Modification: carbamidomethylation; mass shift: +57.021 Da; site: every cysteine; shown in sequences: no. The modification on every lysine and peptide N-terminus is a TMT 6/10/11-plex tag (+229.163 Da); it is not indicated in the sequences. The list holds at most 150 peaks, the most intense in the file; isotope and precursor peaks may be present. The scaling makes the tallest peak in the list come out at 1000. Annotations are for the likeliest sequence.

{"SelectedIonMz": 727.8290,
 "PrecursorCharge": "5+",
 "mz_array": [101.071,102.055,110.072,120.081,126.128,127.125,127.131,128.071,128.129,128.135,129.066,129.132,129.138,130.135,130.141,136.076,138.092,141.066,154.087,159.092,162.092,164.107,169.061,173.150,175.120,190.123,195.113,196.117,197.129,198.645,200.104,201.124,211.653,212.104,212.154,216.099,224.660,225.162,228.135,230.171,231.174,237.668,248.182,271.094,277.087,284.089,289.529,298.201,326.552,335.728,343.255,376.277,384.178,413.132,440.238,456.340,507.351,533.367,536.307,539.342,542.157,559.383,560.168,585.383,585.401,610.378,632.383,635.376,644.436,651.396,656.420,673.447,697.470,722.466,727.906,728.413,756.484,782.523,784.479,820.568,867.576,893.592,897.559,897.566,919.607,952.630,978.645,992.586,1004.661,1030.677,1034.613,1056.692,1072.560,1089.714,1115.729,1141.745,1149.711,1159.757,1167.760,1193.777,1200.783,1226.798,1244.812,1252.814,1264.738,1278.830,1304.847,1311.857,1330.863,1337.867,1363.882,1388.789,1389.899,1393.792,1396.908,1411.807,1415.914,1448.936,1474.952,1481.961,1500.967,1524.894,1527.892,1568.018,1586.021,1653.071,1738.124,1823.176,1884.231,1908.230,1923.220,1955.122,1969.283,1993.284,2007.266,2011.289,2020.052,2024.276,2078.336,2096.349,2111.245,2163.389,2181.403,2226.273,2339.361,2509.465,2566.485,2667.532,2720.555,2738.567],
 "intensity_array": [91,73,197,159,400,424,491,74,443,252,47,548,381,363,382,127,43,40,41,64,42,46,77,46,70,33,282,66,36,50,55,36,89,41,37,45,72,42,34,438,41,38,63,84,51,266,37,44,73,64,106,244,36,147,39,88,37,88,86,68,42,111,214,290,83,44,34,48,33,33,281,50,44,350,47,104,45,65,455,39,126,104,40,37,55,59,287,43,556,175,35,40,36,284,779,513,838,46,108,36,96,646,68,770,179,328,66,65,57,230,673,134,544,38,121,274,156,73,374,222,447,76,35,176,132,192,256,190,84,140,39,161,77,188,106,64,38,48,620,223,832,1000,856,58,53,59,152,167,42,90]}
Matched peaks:
y1 376.277
y2 539.342
y3 610.378
y7 1034.613
y11 1527.892
y14 2111.245
y15 2226.273
y16 2339.361
y18 2509.465
y19 2566.485
y20 2667.532
y21 2738.567
b1 343.255
b2 456.340
b3 585.383
b4 656.420
b5 784.479
b6 897.566
b13 1524.894
y21-H2O 2720.555
a5 756.484
immonium Q 101.071
immonium E 102.055
immonium H 110.072
immonium Y 136.076
whole tag 230.171
reporter 126.128
reporter 127.125
reporter 127.131
reporter 128.129
reporter 128.135
reporter 129.132
reporter 129.138
reporter 130.135
reporter 130.141
whole tag iso1 231.174
Proposed sequence: LLEAQIATGGIIDPKESHRLPVDIAYK (confident)
Elemental formula: C157[13C]12H279N38[15N]3O46; Mass error: +0.5 ppm; Explained intensity: 30%; Cleavages seen: 17 of 26; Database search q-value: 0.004; Protein: Desmoplakin (DSP, P15924); Position in protein: 2367-2393; Residues whose order the peaks leave open: G10-I11, P14-E16, S17-L20, P21-I24

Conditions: Species sampled: Homo sapiens. Conditions of this sample: strain: iPSC line with NKX2-1 GFP and SFTPC tdTomato reporters; material: iPSC-derived alveolar epithelial type 2 cells; genotype: doxycycline-inducible KRAS G12D in AAVS1; extract: whole proteome; tmt mix: doxycycline vs vehicle. The protease used was trypsin. Measured on Q Exactive HF-X. The peak lists were processed by MaxQuant, which moves fragments of known charge to their 1+ m/z.